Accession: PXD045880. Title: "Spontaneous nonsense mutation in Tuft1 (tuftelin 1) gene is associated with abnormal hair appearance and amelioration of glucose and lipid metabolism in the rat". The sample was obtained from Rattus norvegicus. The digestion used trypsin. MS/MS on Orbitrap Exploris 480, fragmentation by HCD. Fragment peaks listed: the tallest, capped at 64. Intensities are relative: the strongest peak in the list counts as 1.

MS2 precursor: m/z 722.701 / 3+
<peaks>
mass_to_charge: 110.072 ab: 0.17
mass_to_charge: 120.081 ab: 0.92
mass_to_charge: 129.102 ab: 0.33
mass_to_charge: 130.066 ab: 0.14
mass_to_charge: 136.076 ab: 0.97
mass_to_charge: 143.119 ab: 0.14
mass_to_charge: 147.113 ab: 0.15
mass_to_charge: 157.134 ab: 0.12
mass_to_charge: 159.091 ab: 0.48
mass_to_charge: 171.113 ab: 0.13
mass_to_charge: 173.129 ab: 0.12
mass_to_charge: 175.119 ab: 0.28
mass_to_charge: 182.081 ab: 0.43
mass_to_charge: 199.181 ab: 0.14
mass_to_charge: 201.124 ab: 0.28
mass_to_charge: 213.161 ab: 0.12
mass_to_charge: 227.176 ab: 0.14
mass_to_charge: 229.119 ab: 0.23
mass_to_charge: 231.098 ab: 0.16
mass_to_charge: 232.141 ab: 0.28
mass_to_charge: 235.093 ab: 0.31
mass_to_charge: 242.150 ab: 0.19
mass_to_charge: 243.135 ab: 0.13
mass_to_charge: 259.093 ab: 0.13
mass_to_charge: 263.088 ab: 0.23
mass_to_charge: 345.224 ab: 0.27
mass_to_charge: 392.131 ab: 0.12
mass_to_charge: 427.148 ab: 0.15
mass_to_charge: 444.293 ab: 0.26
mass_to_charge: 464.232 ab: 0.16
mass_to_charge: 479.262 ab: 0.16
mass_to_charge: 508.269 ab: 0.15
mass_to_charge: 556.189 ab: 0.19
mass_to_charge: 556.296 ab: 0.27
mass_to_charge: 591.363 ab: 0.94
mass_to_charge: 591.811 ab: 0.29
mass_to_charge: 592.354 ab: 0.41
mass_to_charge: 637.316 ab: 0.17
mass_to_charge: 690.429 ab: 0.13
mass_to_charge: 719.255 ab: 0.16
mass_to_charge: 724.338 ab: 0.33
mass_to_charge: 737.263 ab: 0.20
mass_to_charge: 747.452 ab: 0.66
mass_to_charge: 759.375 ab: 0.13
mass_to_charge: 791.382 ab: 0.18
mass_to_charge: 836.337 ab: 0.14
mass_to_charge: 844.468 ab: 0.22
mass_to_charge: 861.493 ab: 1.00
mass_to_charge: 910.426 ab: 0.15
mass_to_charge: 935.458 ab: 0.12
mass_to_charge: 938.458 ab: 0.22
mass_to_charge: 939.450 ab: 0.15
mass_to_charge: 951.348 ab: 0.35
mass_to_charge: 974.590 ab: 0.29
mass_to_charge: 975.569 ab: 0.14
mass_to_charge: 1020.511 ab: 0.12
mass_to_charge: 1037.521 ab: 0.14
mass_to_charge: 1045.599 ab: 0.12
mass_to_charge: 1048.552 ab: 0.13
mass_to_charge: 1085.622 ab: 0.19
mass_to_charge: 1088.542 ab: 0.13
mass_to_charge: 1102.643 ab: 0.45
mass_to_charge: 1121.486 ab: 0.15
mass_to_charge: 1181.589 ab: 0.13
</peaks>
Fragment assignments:
175.119,y1
232.141,y2
345.224,y3
444.293,y4
591.363,y5
690.429,y6
747.452,y7
861.493,y8
974.590,y9
1102.643,y11
259.093,b2
737.263,b6
836.337,b7
951.348,b8
844.468,y8-NH3
1085.622,y11-NH3
427.148,b4-H2O
556.189,b5-H2O
719.255,b6-H2O
231.098,a2
143.119,IG-CO internal
171.113,IG internal
201.124,DI-CO internal
213.161,VL internal
229.119,DI internal
242.150,IGA internal
120.081,Imm-F
136.076,Imm-Y
Candidate: EEADEYVDIGALNGVFVLGR
How sure: 0.99
Other candidates: none close
Theoretical neutral mass: 2165.0641 Da
Intensity explained: 57%
Source protein: ATP-citrate synthase (Acly, P16638)
Residues: 1045-1064
Order not shown by the fragments: A3-Y6, G10-A11